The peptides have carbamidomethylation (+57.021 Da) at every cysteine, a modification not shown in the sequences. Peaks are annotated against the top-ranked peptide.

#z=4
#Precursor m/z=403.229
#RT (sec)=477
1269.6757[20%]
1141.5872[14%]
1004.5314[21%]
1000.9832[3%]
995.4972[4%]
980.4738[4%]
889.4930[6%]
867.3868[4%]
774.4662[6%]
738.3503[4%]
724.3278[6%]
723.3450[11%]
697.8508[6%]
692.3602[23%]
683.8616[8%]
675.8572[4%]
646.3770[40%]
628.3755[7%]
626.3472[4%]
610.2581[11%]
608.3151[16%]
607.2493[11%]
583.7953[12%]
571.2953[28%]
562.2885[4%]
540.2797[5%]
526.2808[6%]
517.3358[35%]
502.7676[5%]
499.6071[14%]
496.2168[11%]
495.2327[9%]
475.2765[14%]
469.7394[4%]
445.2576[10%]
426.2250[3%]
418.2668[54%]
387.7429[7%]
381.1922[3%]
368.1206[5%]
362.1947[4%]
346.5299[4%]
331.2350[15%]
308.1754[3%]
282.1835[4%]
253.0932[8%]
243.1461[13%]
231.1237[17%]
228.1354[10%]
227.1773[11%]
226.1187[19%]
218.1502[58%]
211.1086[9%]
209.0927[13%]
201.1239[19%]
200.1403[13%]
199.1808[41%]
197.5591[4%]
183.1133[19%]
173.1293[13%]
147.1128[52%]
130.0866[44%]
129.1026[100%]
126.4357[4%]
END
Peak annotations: 147.11: y1, 218.15: y2, 331.24: y3, 418.27: y4, 517.34: y5, 646.38: y6, 774.47: y7, 387.74: y7++, 889.49: y8, 445.26: y8++, 1004.53: y9, 502.77: y9++, 1141.59: y10, 571.30: y10++, 1269.68: y11, 692.36: y12++, 499.61: y13+++, 227.18: b2, 129.10: y1-H2O, 130.09: y1-NH3, 200.14: y2-H2O, 201.12: y2-NH3, 628.38: y6-H2O, 562.29: y10-H2O++, 626.35: y11-H2O++, 683.86: y12-NH3++, 199.18: a2, 228.14: internal-LN, 243.15: internal-NK, 253.09: internal-HD, 368.12: internal-HDD, 495.23: internal-NKHD, 496.22: internal-KHDD
Top hit: ILNKHDDKEVSLAK
Confidence in the match: 0.99
Competing matches: -
Formula: C70H120N20O23; Bonds covered: 13 of 13; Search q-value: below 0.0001; Protein's organism: Sordaria macrospora; Order taken from the database: none

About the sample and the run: Organism of origin: Sordaria macrospora. Conditions of this sample: strain: R19027 (wild type); genotype: wild type; genome: PRJNA391581; material: mycelium; time: 7 days; medium: BMM liquid medium; method: trypsin digestion, pH 8. Peptides were generated by digestion with trypsin.